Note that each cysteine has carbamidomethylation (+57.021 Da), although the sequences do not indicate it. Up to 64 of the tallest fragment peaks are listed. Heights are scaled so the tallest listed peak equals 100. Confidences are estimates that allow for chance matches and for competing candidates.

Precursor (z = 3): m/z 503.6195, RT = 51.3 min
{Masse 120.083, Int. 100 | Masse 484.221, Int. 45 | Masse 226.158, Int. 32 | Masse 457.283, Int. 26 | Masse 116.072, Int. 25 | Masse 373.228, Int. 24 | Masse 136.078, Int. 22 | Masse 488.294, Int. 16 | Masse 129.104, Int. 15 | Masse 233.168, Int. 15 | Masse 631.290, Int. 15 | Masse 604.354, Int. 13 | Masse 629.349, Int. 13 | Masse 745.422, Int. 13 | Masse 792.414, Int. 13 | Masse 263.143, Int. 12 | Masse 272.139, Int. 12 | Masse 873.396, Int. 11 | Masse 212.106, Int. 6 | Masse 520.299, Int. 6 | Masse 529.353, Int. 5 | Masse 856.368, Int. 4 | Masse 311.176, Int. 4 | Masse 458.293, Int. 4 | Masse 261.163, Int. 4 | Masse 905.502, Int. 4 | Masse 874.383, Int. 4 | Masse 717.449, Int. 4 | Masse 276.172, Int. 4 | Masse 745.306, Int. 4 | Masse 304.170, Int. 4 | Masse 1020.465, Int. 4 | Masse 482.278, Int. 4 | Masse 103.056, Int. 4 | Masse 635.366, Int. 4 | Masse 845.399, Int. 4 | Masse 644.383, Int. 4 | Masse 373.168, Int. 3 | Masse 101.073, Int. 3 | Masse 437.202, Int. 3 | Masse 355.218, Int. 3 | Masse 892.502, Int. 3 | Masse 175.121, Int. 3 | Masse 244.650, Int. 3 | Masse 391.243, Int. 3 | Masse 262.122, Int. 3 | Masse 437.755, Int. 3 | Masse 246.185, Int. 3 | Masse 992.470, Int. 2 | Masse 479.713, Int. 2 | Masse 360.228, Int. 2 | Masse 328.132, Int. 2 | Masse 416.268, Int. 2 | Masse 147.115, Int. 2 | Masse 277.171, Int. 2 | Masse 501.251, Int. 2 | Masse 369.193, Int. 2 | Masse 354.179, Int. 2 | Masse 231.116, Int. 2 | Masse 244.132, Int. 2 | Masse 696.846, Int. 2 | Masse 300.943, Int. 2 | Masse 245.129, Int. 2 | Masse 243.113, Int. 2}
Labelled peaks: 147.12 (y1 +K), 246.19 (y2 +V), 360.23 (y3 +N), 457.28 (y4 +P), 604.35 (y5 +F), 226.16 (b2 +KP), 482.28 (b5 +QGA), 629.35 (b6 +F), 792.41 (b7 +Y), 905.50 (b8 +L), 129.10 (y1-H2O), 212.11 (internal PN), 233.17 (internal LF-CO), 261.16 (internal LF), 311.18 (internal PNV), 501.25 (internal PQGAF), 101.07 (immonium Q), 120.08 (immonium F), 136.08 (immonium Y)
Candidates:
1. KPQGAFYLFPNVK, probability 99%
Modifications: none
Theoretical neutral mass: 1507.8187 Da
Matched intensity: 50%
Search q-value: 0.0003
Neutral mass: 1507.837 Da
Stretches of unproven order: K1-P2, Q3-A5
Probable co-eluting peptide: RDPDFNQFPKFP, charge 3, m/z 503.26; its peaks: 116.07 (y1), 263.14 (y2), 272.14 (b2), 369.19 (b3), 484.22 (b4), 488.29 (y4), 631.29 (b5), 635.37 (y5), 873.40 (b7), 1020.47 (b8)

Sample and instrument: The protease here was trypsin. Instrument: Q Exactive HF-X (fragmentation by HCD).